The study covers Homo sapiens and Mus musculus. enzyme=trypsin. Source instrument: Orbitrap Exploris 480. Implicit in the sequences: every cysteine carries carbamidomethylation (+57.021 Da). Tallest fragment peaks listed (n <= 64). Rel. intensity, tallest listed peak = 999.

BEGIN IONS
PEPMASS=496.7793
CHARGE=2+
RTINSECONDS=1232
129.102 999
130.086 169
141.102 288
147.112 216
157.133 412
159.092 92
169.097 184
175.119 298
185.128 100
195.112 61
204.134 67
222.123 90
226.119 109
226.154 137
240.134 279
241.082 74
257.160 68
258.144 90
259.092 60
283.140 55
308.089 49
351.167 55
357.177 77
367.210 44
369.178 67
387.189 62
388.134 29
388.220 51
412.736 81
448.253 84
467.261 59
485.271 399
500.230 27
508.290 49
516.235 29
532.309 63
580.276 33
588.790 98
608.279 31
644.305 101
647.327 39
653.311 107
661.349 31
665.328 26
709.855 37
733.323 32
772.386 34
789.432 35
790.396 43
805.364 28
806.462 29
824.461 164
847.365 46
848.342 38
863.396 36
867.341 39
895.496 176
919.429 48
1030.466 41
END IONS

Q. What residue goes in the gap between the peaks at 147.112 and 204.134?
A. A gap of 57.022 fits glycine (G), residue mass 57.021.

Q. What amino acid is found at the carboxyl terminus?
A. K = lysine.

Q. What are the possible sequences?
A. PAGGPKPPSGK
Reliability: 99%
Competing matches: none

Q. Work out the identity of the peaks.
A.
  129.102 y1-H2O
  130.086 y1-NH3
  141.102 a2
  147.112 y1
  169.097 b2
  204.134 y2
  226.119 b3
  283.140 b4
  388.220 y4
  412.736 y9²⁺
  448.253 y10²⁺
  467.261 y5-H2O
  485.271 y5
  508.290 b6
  789.432 b9
  806.462 y9-H2O
  824.461 y9
  895.496 y10